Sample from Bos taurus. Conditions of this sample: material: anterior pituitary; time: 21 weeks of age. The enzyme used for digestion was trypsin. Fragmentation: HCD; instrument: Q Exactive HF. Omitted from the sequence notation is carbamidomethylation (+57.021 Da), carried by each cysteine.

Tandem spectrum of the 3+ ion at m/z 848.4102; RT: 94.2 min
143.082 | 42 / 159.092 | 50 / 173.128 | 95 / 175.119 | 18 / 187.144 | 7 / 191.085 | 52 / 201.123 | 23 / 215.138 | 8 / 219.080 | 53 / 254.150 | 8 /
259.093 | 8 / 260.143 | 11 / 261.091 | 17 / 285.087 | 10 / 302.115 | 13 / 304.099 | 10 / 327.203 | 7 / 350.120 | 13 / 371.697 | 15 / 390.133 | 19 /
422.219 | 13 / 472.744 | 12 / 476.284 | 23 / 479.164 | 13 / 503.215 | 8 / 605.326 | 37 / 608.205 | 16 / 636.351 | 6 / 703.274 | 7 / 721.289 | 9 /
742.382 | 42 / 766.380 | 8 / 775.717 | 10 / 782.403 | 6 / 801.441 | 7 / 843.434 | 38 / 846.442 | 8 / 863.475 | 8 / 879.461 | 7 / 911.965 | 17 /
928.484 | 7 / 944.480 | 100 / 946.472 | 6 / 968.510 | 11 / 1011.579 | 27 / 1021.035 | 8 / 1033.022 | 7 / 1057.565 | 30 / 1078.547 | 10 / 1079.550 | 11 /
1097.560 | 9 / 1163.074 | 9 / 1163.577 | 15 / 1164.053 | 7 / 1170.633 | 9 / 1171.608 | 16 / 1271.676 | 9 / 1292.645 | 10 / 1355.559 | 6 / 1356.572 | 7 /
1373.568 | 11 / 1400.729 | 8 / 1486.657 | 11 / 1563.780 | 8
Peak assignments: no assignments
Suggested sequence: not identified
Neutral mass: 2542.209 Da